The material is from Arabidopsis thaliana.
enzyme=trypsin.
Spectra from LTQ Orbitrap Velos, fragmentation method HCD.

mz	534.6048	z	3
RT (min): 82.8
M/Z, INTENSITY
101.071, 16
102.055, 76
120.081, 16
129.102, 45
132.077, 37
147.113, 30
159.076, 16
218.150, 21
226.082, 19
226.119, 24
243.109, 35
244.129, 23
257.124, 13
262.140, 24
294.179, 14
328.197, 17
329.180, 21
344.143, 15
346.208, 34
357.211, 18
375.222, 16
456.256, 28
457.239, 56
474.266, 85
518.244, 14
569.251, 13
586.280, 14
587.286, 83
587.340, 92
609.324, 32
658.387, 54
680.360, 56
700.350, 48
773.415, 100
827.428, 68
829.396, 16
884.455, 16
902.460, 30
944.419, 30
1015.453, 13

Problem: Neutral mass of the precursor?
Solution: 1600.793 Da. Working: subtract the proton mass 1.00728 from the m/z, then multiply by 3.

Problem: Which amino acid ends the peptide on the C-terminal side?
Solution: K, lysine.

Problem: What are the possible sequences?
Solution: N[Deamidated]KLN[Deamidated]DLEDALQQAK
Chance of being right: 95%
Runners-up: none

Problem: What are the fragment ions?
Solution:
773.415: y7
474.266: y4
102.055: imm. E
457.239: y4-NH3
658.387: y6
700.350: b6
129.102: y1-H2O
346.208: y3
902.460: y8
944.419: b8
147.113: y1
456.256: y4-H2O
226.119: b2-H2O
244.129: b2
218.150: y2
329.180: y3-NH3
357.211: b3
328.197: y3-H2O
829.396: b7
884.455: y8-H2O
101.071: imm. Q
344.143: int(LN[Deamidated]D)
294.179: y5^2+
1015.453: b9
257.124: int(QQ)
569.251: b5-H2O

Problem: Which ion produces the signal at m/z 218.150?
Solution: The peak at m/z 218.150 is assigned to y2, which represents the last 2 residues (AK), charge 1+.

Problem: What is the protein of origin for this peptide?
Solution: Keratin, type II cytoskeletal 1 (KRT1, P04264, Homo sapiens), residues 442 to 455.

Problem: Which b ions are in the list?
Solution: b2, b3, b6, b7, b8 and b9.

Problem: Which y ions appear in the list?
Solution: y1, y2, y3, y4, y5, y6, y7 and y8.